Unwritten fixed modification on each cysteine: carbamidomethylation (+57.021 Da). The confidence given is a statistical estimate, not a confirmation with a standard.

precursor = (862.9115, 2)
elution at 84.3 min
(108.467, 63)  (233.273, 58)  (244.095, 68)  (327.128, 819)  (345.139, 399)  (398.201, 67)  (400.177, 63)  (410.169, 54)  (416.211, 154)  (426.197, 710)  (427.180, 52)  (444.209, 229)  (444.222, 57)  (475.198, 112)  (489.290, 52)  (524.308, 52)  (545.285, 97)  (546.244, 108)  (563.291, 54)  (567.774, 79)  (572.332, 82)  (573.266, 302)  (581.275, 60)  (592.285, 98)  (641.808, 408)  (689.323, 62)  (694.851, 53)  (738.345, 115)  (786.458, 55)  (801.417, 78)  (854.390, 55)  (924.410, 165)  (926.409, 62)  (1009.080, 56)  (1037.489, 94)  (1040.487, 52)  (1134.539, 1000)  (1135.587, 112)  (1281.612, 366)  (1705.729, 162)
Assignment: DQTVFPLADASFEER, 99%
PTMs: none | Theoretical neutral mass: 1723.8053 Da | Cleavages seen: 8 of 14 | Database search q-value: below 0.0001 | Protein match: Nucleoporin pom152 (pom152, O94385) | Neutral mass: 1723.808 Da
Peak assignments:
mz,ion
244.095,b2
327.128,b3-18
345.139,b3
416.211,a4
426.197,b4-18
427.180,y7^2
444.209,b4
567.774,y10^2
573.266,b5-18
738.345,y6
801.417,b7
854.390,precursor-17^2
924.410,y8
1037.489,y9
1040.487,b10-18
1134.539,y10
1281.612,y11

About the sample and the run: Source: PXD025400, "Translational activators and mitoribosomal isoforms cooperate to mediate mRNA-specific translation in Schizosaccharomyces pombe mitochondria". The sample is from Schizosaccharomyces pombe 927. Recorded for this sample: material: mitochondria; extract: anti-cMyc immunoprecipitate. Digest: trypsin. Which instrument? timsTOF Pro.